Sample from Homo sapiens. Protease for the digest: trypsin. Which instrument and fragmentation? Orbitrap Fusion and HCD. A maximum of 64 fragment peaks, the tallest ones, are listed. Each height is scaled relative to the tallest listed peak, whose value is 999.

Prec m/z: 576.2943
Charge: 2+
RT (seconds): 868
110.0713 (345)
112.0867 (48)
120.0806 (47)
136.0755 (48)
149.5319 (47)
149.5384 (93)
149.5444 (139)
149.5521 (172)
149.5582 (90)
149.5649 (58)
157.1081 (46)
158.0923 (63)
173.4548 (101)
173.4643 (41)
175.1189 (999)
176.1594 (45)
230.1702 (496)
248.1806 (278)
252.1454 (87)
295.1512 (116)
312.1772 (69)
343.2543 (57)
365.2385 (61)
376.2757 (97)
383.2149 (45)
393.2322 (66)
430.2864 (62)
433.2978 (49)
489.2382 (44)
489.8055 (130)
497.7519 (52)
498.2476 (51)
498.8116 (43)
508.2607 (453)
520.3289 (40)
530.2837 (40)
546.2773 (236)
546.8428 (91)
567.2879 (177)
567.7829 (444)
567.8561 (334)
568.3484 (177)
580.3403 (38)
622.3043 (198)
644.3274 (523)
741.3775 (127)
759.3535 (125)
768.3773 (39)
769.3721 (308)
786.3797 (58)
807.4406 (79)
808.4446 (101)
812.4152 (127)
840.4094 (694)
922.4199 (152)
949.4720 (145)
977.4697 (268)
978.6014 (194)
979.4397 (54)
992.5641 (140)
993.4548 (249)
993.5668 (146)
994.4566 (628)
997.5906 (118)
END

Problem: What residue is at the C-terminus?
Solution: Arginine, symbol R.

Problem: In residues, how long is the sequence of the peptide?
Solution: The peptide has 7 residues.

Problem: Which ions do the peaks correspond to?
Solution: Imm-H (110.0713), Imm-R-NH3 (112.0867), Imm-F (120.0806), Imm-Y (136.0755), y1-H2O (157.1081), y1-NH3 (158.0923), y1 (175.1189), whole tag (230.1702), y2-NH3 (295.1512), y2 (312.1772), a1 (365.2385), y3 (383.2149), b1 (393.2322), b6(2+) (489.2382), b2 (508.2607), y4 (530.2837), precursor-H2O(2+) (567.2879), precursor-NH3(2+) (567.7829), b3 (622.3043), y5 (644.3274), a4 (741.3775), y6 (759.3535), b4 (769.3721), a5 (812.4152), b5 (840.4094), a6 (949.4720), b6 (977.4697)

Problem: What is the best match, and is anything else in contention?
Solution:
- (+229.16)-YDNFAHR, probability 0.99

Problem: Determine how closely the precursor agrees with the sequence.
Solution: Expected m/z 576.2934; deviation +1.6 ppm.

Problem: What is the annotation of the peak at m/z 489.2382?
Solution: The ion observed at m/z 489.2382 is b6(2+). It represents the first 6 residues (YDNFAH), charge 2+.